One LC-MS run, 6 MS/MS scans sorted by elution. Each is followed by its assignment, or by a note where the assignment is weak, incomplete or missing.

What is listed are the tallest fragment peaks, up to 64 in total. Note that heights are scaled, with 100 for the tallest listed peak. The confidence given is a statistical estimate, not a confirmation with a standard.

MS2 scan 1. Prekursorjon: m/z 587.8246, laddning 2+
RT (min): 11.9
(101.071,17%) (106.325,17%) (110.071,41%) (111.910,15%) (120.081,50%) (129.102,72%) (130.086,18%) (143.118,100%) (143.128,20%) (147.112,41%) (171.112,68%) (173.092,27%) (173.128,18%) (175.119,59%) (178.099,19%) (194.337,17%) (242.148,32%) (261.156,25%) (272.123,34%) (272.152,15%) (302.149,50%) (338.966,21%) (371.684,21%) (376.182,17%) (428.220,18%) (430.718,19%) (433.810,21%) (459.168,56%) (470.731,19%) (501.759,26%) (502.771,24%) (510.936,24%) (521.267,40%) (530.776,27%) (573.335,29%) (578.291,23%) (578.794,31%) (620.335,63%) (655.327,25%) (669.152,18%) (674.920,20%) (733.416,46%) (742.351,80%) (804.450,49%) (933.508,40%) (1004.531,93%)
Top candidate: AVAEALGK(gg)SSK (confidence 0.99)
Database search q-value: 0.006
Peak labels:
(101.071,17%)(n/a) (106.325,17%)(n/a) (110.071,41%)(n/a) (111.910,15%)(n/a) (120.081,50%)(n/a) (129.102,72%)(y1-H2O) (130.086,18%)(y1-NH3) (143.118,100%)(a2) (143.128,20%)(n/a) (147.112,41%)(y1) (171.112,68%)(b2) (173.092,27%)(n/a) (173.128,18%)(n/a) (175.119,59%)(n/a) (178.099,19%)(n/a) (194.337,17%)(n/a) (242.148,32%)(b3) (261.156,25%)(n/a) (272.123,34%)(internal AEA) (272.152,15%)(n/a) (302.149,50%)(n/a) (338.966,21%)(n/a) (371.684,21%)(n/a) (376.182,17%)(n/a) (428.220,18%)(n/a) (430.718,19%)(n/a) (433.810,21%)(n/a) (459.168,56%)(n/a) (470.731,19%)(n/a) (501.759,26%)(n/a) (502.771,24%)(y9^2) (510.936,24%)(n/a) (521.267,40%)(n/a) (530.776,27%)(n/a) (573.335,29%)(n/a) (578.291,23%)(n/a) (578.794,31%)(n/a) (620.335,63%)(y5) (655.327,25%)(n/a) (669.152,18%)(n/a) (674.920,20%)(n/a) (733.416,46%)(y6) (742.351,80%)(n/a) (804.450,49%)(y7) (933.508,40%)(y8) (1004.531,93%)(y9)

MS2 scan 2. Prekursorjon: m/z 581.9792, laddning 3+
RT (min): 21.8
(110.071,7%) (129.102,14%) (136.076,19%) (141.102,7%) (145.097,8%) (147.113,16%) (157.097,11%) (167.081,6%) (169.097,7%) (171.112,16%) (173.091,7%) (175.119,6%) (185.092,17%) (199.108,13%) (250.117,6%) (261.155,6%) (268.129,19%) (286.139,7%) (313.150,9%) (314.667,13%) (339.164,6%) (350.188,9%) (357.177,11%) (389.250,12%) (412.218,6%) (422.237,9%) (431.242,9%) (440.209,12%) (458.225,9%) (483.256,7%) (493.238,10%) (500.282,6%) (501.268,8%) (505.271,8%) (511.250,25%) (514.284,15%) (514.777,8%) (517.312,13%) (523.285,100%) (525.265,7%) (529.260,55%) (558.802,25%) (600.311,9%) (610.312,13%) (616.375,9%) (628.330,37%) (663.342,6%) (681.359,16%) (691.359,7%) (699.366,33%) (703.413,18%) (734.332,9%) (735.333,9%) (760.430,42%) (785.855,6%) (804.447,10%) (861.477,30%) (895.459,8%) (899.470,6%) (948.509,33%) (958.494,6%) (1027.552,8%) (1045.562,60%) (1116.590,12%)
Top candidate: PTSATAVAPSTGSVQK(gg)K (confidence 0.99)
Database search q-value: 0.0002; From protein: Peptide methionine sulfoxide reductase B9 (MSRB9, Q84JT6)
Peak labels:
(110.071,7%)(n/a) (129.102,14%)(y1-H2O) (136.076,19%)(n/a) (141.102,7%)(internal AP-CO) (145.097,8%)(internal AT-CO) (147.113,16%)(y1) (157.097,11%)(internal PS-CO) (167.081,6%)(internal PS-H2O) (169.097,7%)(internal AP) (171.112,16%)(a2) (173.091,7%)(internal AT) (175.119,6%)(n/a) (185.092,17%)(internal PS) (199.108,13%)(b2) (250.117,6%)(n/a) (261.155,6%)(n/a) (268.129,19%)(b3-H2O) (286.139,7%)(b3) (313.150,9%)(n/a) (314.667,13%)(n/a) (339.164,6%)(b4-H2O) (350.188,9%)(n/a) (357.177,11%)(b4) (389.250,12%)(y2) (412.218,6%)(n/a) (422.237,9%)(y7-H2O^2) (431.242,9%)(y7^2) (440.209,12%)(b5-H2O) (458.225,9%)(b5) (483.256,7%)(n/a) (493.238,10%)(n/a) (500.282,6%)(y3-NH3) (501.268,8%)(a6) (505.271,8%)(n/a) (511.250,25%)(b6-H2O) (514.284,15%)(y9-H2O^2) (514.777,8%)(n/a) (517.312,13%)(y3) (523.285,100%)(y9^2) (525.265,7%)(n/a) (529.260,55%)(b6) (558.802,25%)(y10^2) (600.311,9%)(n/a) (610.312,13%)(b7-H2O) (616.375,9%)(y4) (628.330,37%)(b7) (663.342,6%)(n/a) (681.359,16%)(b8-H2O) (691.359,7%)(n/a) (699.366,33%)(b8) (703.413,18%)(y5) (734.332,9%)(n/a) (735.333,9%)(n/a) (760.430,42%)(y6) (785.855,6%)(n/a) (804.447,10%)(n/a) (861.477,30%)(y7) (895.459,8%)(n/a) (899.470,6%)(n/a) (948.509,33%)(y8) (958.494,6%)(n/a) (1027.552,8%)(y9-H2O) (1045.562,60%)(y9) (1116.590,12%)(y10)

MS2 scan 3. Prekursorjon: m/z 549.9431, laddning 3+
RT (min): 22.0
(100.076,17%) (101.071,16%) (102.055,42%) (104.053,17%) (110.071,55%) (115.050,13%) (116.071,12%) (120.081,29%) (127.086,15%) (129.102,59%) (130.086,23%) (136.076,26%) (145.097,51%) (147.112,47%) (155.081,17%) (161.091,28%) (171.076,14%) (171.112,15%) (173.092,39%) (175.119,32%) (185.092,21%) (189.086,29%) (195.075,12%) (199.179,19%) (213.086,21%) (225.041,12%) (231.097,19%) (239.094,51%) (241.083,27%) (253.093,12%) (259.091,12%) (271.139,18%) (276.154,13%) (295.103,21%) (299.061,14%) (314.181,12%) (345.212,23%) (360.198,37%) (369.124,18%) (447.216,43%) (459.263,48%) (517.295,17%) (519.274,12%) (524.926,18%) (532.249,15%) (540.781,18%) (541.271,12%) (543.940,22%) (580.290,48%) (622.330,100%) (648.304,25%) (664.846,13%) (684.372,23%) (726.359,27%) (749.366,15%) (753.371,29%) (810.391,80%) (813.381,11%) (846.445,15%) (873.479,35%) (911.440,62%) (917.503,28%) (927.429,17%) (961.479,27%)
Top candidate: ATEEQTASAK(gg)AAVEK (confidence 0.90)
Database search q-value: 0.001; From protein: Zinc finger A20 and AN1 domain-containing stress-associated protein 1 (SAP1, Q6NNI8)
Peak labels:
(100.076,17%)(n/a) (101.071,16%)(imm Q) (102.055,42%)(imm E) (104.053,17%)(n/a) (110.071,55%)(n/a) (115.050,13%)(n/a) (116.071,12%)(n/a) (120.081,29%)(n/a) (127.086,15%)(n/a) (129.102,59%)(y1-H2O) (130.086,23%)(y1-NH3) (136.076,26%)(n/a) (145.097,51%)(a2) (147.112,47%)(y1) (155.081,17%)(b2-H2O) (161.091,28%)(n/a) (171.076,14%)(n/a) (171.112,15%)(n/a) (173.092,39%)(b2) (175.119,32%)(n/a) (185.092,21%)(n/a) (189.086,29%)(n/a) (195.075,12%)(n/a) (199.179,19%)(n/a) (213.086,21%)(n/a) (225.041,12%)(n/a) (231.097,19%)(n/a) (239.094,51%)(n/a) (241.083,27%)(n/a) (253.093,12%)(n/a) (259.091,12%)(n/a) (271.139,18%)(n/a) (276.154,13%)(y2) (295.103,21%)(n/a) (299.061,14%)(n/a) (314.181,12%)(n/a) (345.212,23%)(n/a) (360.198,37%)(n/a) (369.124,18%)(n/a) (447.216,43%)(n/a) (459.263,48%)(n/a) (517.295,17%)(y5) (519.274,12%)(n/a) (524.926,18%)(n/a) (532.249,15%)(n/a) (540.781,18%)(n/a) (541.271,12%)(n/a) (543.940,22%)(precursor-H2O^3) (580.290,48%)(n/a) (622.330,100%)(n/a) (648.304,25%)(n/a) (664.846,13%)(y12-H2O^2) (684.372,23%)(n/a) (726.359,27%)(n/a) (749.366,15%)(n/a) (753.371,29%)(n/a) (810.391,80%)(n/a) (813.381,11%)(n/a) (846.445,15%)(n/a) (873.479,35%)(n/a) (911.440,62%)(n/a) (917.503,28%)(y8) (927.429,17%)(n/a) (961.479,27%)(n/a)

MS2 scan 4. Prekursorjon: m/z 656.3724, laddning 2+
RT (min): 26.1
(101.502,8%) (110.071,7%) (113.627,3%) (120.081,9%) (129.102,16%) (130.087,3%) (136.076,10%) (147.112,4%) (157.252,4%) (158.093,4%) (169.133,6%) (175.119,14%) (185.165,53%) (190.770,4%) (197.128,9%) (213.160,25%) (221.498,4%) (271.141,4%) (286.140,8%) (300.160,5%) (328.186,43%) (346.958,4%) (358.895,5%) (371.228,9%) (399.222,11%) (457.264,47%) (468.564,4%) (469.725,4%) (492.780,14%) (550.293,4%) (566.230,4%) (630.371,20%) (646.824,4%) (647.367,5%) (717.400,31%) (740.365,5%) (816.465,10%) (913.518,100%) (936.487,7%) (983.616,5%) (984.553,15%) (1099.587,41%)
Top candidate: LVDAPVSGGVK(gg)R (confidence 0.99)
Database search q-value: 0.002
Peak labels:
(101.502,8%)(n/a) (110.071,7%)(n/a) (113.627,3%)(n/a) (120.081,9%)(n/a) (129.102,16%)(n/a) (130.087,3%)(n/a) (136.076,10%)(n/a) (147.112,4%)(n/a) (157.252,4%)(n/a) (158.093,4%)(y1-NH3) (169.133,6%)(internal PV-CO) (175.119,14%)(y1) (185.165,53%)(a2) (190.770,4%)(n/a) (197.128,9%)(internal PV) (213.160,25%)(b2) (221.498,4%)(n/a) (271.141,4%)(n/a) (286.140,8%)(internal VDA) (300.160,5%)(n/a) (328.186,43%)(b3) (346.958,4%)(n/a) (358.895,5%)(n/a) (371.228,9%)(a4) (399.222,11%)(b4) (457.264,47%)(y8^2) (468.564,4%)(n/a) (469.725,4%)(n/a) (492.780,14%)(y9^2) (550.293,4%)(y10^2) (566.230,4%)(n/a) (630.371,20%)(y5) (646.824,4%)(n/a) (647.367,5%)(precursor-H2O^2) (717.400,31%)(y6) (740.365,5%)(n/a) (816.465,10%)(y7) (913.518,100%)(y8) (936.487,7%)(n/a) (983.616,5%)(n/a) (984.553,15%)(y9) (1099.587,41%)(y10)

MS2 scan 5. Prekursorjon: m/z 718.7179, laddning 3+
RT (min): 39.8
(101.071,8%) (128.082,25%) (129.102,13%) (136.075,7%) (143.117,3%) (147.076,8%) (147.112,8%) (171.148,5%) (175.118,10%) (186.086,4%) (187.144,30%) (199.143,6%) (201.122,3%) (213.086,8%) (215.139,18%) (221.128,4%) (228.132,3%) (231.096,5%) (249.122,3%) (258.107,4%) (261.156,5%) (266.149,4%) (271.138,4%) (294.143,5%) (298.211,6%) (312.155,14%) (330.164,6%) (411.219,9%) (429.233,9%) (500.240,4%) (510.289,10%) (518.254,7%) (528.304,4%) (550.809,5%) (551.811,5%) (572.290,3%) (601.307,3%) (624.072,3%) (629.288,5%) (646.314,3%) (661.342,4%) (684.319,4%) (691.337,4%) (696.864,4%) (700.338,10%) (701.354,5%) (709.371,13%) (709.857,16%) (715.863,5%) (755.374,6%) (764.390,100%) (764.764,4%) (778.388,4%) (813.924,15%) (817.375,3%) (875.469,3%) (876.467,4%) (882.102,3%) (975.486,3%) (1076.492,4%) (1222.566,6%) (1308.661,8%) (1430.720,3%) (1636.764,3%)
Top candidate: ETVVVVPPAK(gg)ATGSESGAVNK (confidence 0.55); or ETVVVVPPAKATGSESGAVNK(gg) (confidence 0.30)
Too few site-determining ions to place the modification firmly.
Peak labels (first sequence):
(101.071,8%)(n/a) (128.082,25%)(n/a) (129.102,13%)(y1-H2O) (136.075,7%)(n/a) (143.117,3%)(n/a) (147.076,8%)(n/a) (147.112,8%)(y1) (171.148,5%)(n/a) (175.118,10%)(n/a) (186.086,4%)(n/a) (187.144,30%)(n/a) (199.143,6%)(n/a) (201.122,3%)(n/a) (213.086,8%)(b2-H2O) (215.139,18%)(n/a) (221.128,4%)(n/a) (228.132,3%)(internal GAV) (231.096,5%)(b2) (249.122,3%)(n/a) (258.107,4%)(n/a) (261.156,5%)(y2) (266.149,4%)(internal PPA) (271.138,4%)(n/a) (294.143,5%)(n/a) (298.211,6%)(internal VVV) (312.155,14%)(b3-H2O) (330.164,6%)(b3) (411.219,9%)(b4-H2O) (429.233,9%)(b4) (500.240,4%)(n/a) (510.289,10%)(b5-H2O) (518.254,7%)(n/a) (528.304,4%)(b5) (550.809,5%)(n/a) (551.811,5%)(n/a) (572.290,3%)(n/a) (601.307,3%)(n/a) (624.072,3%)(n/a) (629.288,5%)(n/a) (646.314,3%)(n/a) (661.342,4%)(n/a) (684.319,4%)(n/a) (691.337,4%)(n/a) (696.864,4%)(n/a) (700.338,10%)(n/a) (701.354,5%)(n/a) (709.371,13%)(n/a) (709.857,16%)(n/a) (715.863,5%)(y14^2) (755.374,6%)(n/a) (764.390,100%)(y15^2) (764.764,4%)(n/a) (778.388,4%)(n/a) (813.924,15%)(y16^2) (817.375,3%)(n/a) (875.469,3%)(n/a) (876.467,4%)(n/a) (882.102,3%)(n/a) (975.486,3%)(n/a) (1076.492,4%)(n/a) (1222.566,6%)(n/a) (1308.661,8%)(n/a) (1430.720,3%)(y14) (1636.764,3%)(n/a)

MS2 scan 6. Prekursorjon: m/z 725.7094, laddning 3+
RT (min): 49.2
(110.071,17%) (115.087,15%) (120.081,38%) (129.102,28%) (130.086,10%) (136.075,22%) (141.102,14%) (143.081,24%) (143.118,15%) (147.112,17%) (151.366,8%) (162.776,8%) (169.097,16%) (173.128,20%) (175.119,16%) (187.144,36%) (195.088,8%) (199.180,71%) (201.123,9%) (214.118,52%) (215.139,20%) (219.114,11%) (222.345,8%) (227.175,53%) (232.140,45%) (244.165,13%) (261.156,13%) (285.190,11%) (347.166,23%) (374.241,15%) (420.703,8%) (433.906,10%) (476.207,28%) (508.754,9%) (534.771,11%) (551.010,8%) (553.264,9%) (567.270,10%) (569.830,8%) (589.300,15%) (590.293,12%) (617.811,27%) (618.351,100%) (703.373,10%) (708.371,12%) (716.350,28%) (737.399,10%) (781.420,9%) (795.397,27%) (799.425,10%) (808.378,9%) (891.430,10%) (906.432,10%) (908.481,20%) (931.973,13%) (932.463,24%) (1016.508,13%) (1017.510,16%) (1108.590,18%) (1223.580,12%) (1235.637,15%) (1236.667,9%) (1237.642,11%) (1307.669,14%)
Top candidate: AAAVGANNQAAQSILK(gg)QDYK (confidence 0.85); or none of these (confidence 0.15)
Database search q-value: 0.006
Peak labels:
(110.071,17%)(n/a) (115.087,15%)(a2) (120.081,38%)(n/a) (129.102,28%)(y1-H2O) (130.086,10%)(y1-NH3) (136.075,22%)(imm Y) (141.102,14%)(n/a) (143.081,24%)(b2) (143.118,15%)(n/a) (147.112,17%)(y1) (151.366,8%)(n/a) (162.776,8%)(n/a) (169.097,16%)(n/a) (173.128,20%)(n/a) (175.119,16%)(n/a) (187.144,36%)(n/a) (195.088,8%)(n/a) (199.180,71%)(n/a) (201.123,9%)(n/a) (214.118,52%)(b3) (215.139,20%)(n/a) (219.114,11%)(n/a) (222.345,8%)(n/a) (227.175,53%)(n/a) (232.140,45%)(n/a) (244.165,13%)(n/a) (261.156,13%)(n/a) (285.190,11%)(n/a) (347.166,23%)(n/a) (374.241,15%)(n/a) (420.703,8%)(n/a) (433.906,10%)(n/a) (476.207,28%)(n/a) (508.754,9%)(n/a) (534.771,11%)(n/a) (551.010,8%)(n/a) (553.264,9%)(y4) (567.270,10%)(n/a) (569.830,8%)(n/a) (589.300,15%)(n/a) (590.293,12%)(n/a) (617.811,27%)(n/a) (618.351,100%)(n/a) (703.373,10%)(n/a) (708.371,12%)(n/a) (716.350,28%)(n/a) (737.399,10%)(n/a) (781.420,9%)(n/a) (795.397,27%)(y5) (799.425,10%)(n/a) (808.378,9%)(n/a) (891.430,10%)(n/a) (906.432,10%)(n/a) (908.481,20%)(y6) (931.973,13%)(y16^2) (932.463,24%)(n/a) (1016.508,13%)(n/a) (1017.510,16%)(n/a) (1108.590,18%)(y8) (1223.580,12%)(n/a) (1235.637,15%)(n/a) (1236.667,9%)(y9) (1237.642,11%)(n/a) (1307.669,14%)(n/a)

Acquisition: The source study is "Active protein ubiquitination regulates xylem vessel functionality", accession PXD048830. Biological source: Arabidopsis thaliana. Urea lysis, filter-aided trypsin digestion, K-ε-GG immunoaffinity enrichment of ubiquitinated peptides, label-free; EASY-nLC 1200 C18 115 min gradient, Q Exactive Plus, data-dependent TOP15. The sample: material: seedling; treatment: dexamethasone (DEX); dose: 10 uM; time: 6 h; medium: Murashige and Skoog medium; extract: ubiquitin remnant (K-ε-GG) peptide immunoprecipitation. Enzymatic digestion was performed using trypsin. Recorded with HCD fragmentation (instrument: Q Exactive Plus).